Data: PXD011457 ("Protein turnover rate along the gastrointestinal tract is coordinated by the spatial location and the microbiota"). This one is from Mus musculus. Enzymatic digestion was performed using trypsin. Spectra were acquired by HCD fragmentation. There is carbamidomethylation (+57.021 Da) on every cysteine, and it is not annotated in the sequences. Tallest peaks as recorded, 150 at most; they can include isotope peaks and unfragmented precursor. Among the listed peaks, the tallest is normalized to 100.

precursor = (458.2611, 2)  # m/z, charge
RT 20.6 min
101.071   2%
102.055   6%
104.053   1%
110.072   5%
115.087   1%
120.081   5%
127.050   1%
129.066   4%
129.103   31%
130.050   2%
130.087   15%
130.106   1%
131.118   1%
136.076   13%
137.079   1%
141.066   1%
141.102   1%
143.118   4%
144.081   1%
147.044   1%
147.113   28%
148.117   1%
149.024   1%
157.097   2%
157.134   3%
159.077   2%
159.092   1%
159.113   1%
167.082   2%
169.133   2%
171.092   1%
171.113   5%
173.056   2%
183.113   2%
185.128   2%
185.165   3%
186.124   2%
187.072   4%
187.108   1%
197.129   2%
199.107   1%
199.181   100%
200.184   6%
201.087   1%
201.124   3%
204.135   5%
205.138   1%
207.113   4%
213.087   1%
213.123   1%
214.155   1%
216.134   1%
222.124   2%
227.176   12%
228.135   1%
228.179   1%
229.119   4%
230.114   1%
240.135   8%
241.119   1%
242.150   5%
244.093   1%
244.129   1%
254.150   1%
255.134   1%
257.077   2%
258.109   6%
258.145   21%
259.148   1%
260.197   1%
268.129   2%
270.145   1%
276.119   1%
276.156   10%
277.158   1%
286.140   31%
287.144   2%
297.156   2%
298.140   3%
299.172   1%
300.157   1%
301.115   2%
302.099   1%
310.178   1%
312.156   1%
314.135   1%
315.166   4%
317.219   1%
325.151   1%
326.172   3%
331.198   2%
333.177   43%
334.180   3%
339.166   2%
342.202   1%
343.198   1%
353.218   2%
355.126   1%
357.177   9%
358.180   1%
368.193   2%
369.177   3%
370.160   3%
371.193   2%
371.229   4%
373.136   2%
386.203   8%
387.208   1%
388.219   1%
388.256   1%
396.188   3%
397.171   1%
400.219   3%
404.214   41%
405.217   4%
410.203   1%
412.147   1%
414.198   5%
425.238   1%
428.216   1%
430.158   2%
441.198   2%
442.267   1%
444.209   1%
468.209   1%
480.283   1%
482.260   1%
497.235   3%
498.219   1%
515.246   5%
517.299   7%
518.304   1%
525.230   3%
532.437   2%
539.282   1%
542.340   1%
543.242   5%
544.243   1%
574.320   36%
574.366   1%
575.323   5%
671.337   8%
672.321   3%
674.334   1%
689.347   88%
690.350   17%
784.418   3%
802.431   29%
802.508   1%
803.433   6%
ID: IIDGLAGEK
Estimated probability: 0.99
PTMs: none | Theoretical neutral mass: 914.5073 Da | Error: +0.4 ppm | Matched intensity: 79% | Cleavages seen: 8 of 8 | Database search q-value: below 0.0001 | Protein: von Willebrand factor A domain-containing protein 8 (Vwa8, Q8CC88) | Position in protein: 1684-1692 | Protein's organism: Mus musculus | Measured neutral mass: 914.508 Da | Order taken from the database: none
Interpreted peaks:
  147.11 y1 +K
  276.16 y2 +E
  333.18 y3 +G
  404.21 y4 +A
  517.30 y5 +L
  574.32 y6 +G
  689.35 y7 +D
  802.43 y8 +I
  227.18 b2 +II
  342.20 b3 +D
  129.10 y1-18
  130.09 y1-17
  258.15 y2-18
  315.17 y3-18
  386.20 y4-18
  671.34 y7-18
  672.32 y7-17
  784.42 y8-18
  199.18 a2
  101.07 int AG-28
  129.07 int AG
  143.12 int GL-28
  157.13 int LA-28
  159.08 int GE-28
  171.11 int GL
  173.06 int DG
  185.13 int LA
  187.07 int GE
  201.12 int ID-28
  229.12 int ID
  242.15 int GLA
  258.11 int AGE
  286.14 int IDG
  299.17 int GLAG
  357.18 int DGLA
  371.19 int LAGE
  102.06 E immonium
  130.11 y1-18 13C
  148.12 y1 13C
  200.18 a2 13C
  228.18 b2 13C
  259.15 y2-18 13C
  277.16 y2 13C
  287.14 int IDG 13C
  334.18 y3 13C
  358.18 int DGLA 13C
  387.21 y4-18 13C
  405.22 y4 13C
  518.30 y5 13C
  575.32 y6 13C
  690.35 y7 13C
  803.43 y8 13C